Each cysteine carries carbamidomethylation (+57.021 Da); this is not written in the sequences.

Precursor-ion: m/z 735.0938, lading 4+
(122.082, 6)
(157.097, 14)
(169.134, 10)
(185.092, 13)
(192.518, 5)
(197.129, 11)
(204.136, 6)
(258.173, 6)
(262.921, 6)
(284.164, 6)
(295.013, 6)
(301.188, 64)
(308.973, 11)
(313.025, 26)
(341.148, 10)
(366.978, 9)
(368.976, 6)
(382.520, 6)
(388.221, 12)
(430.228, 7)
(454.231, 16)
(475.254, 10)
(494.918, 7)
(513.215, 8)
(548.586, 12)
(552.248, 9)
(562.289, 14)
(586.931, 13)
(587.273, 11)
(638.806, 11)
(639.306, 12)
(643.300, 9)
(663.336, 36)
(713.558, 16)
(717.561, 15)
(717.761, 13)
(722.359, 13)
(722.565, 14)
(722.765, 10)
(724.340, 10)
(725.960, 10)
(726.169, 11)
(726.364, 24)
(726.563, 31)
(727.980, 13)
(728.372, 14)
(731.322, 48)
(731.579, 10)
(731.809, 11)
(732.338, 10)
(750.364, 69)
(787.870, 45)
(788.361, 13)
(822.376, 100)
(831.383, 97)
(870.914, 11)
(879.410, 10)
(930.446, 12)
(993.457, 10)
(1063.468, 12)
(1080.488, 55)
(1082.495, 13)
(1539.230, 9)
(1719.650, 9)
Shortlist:
1. SPSSPAAVNHHSSSDISPVSNESTSSSPGK | 0.99
Modified residues: none; Formula: C119H189N37O50; Theoretical neutral mass: 2936.3384 Da; Mass error: +2.6 ppm; Intensity explained: 61%; Backbone bonds with an ion: 14 of 29; Measured neutral mass: 2936.346 Da
Fragment ions:
  157.10 a2
  169.13 int(PV-CO)
  185.09 b2
  197.13 int(PV)
  204.14 y2
  284.16 y3-NH3
  301.19 y3
  341.15 b4-H2O
  388.22 y4
  475.25 y5
  562.29 y6
  638.81 y13²⁺
  639.31 y13²⁺ M+1
  663.34 y7
  731.32 b15²⁺
  750.36 y8
  787.87 b16²⁺
  822.38 b17-H2O²⁺
  831.38 b17²⁺
  870.91 b18-H2O²⁺
  879.41 y9
  930.45 b10-H2O
  993.46 y10
  1063.47 y11-NH3
  1080.49 y11

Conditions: The sample originates from Homo sapiens. The fragments were produced by HCD.